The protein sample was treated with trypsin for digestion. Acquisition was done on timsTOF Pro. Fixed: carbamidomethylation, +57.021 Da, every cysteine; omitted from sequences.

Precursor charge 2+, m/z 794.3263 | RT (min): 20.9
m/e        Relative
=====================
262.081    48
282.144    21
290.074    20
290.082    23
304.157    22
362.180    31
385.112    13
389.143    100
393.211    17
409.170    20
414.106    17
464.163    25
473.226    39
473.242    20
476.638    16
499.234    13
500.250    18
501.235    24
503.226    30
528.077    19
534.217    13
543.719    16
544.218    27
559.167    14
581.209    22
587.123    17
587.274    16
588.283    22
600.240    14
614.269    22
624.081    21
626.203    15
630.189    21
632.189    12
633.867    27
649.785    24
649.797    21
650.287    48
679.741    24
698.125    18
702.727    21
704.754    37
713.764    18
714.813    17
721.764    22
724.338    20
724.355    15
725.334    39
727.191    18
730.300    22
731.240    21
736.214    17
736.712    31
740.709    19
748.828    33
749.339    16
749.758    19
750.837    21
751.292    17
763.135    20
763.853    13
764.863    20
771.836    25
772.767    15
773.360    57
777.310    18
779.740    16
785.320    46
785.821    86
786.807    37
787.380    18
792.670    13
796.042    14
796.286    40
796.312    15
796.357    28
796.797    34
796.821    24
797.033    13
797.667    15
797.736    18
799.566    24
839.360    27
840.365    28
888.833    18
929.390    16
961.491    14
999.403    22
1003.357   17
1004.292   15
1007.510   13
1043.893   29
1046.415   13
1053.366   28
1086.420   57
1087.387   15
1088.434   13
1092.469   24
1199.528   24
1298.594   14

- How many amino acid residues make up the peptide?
  Residue count: 14.

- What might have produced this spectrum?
  CEVLSCDHNGGSPR (prob. 0.99)

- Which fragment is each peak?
  a2 = 262.081; b2 = 290.082; b3 = 389.143; y5 = 473.242; y10²⁺ = 543.719; y12²⁺ = 649.797; y7 = 724.355; parent-H2O²⁺ = 785.320; parent-NH3²⁺ = 785.821; y8 = 839.360; y8 M+1 = 840.365; y9 = 999.403; y10 = 1086.420; y11 = 1199.528; y12 = 1298.594

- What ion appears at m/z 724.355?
  m/z 724.355 represents y7, namely the last 7 residues (HNGGSPR), charge 1+.